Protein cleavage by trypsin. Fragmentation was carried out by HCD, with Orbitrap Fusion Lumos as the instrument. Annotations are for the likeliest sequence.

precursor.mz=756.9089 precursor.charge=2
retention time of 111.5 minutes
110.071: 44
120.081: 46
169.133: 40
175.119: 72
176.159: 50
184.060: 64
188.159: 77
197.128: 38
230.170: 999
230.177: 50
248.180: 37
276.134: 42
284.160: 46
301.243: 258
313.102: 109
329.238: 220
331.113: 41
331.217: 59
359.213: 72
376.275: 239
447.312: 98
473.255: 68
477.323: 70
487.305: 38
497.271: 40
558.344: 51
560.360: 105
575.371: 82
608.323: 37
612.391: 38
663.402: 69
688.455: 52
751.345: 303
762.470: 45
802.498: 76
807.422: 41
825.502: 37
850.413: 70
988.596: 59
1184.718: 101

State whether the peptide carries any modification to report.
Yes, specifically a TMT 6/10/11-plex tag on the N-terminus and a TMT 6/10/11-plex tag on K8.

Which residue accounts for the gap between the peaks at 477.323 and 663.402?
Taking the difference yields 186.079, in agreement with tryptophan (W), residue mass 186.079.

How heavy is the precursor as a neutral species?
The value is 1511.803 Da, the product of (m/z − 1.00728) and 2.

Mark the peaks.
376.28: y1, 477.32: y2, 663.40: y3, 762.47: y4, 359.21: b1, 473.26: b2, 751.35: b4, 850.41: b5, 331.22: a1, 608.32: a3, 230.17: tag ion

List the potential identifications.
[TMT6plex]-ENYDVWTK[TMT6plex] [almost certain]
Another precursor seems to contribute: [TMT6plex]-VPVSVNLQAK[TMT6plex] [z=2] - 447.31: y2, 575.37: y3, 612.39: b4, 688.46: y4, 802.50: y5, 825.50: b6, 988.60: y7, 1184.72: y9